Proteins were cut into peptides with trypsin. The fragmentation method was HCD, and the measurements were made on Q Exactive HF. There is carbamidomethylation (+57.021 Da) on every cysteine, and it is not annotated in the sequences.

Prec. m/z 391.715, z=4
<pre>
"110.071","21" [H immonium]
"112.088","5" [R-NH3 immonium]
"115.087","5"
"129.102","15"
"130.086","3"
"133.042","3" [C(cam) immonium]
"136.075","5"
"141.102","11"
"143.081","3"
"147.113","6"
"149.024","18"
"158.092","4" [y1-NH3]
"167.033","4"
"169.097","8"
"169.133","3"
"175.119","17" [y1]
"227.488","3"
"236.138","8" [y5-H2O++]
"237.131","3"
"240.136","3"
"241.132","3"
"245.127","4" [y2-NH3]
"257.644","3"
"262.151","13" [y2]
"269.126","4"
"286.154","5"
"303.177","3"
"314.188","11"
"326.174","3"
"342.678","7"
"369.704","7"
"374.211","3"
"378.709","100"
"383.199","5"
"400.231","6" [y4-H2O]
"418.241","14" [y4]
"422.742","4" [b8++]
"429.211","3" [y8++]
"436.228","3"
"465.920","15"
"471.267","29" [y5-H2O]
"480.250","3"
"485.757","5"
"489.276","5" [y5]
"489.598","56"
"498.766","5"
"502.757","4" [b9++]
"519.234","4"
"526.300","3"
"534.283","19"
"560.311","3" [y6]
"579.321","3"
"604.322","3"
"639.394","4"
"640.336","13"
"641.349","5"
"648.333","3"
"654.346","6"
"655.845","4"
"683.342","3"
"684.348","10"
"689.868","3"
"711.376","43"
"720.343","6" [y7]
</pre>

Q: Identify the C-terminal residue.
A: Arginine [R].

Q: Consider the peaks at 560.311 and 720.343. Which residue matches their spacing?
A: Difference 160.032, in line with cysteine (C) with carbamidomethylation (residue mass 160.031).

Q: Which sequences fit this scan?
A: KHGATLVHCAAGVSR
Confidence in the match: 0.90
Other possibilities: PAATRPVDERPAAGR (prob. 0.05)
The fragments do not clearly separate these candidates.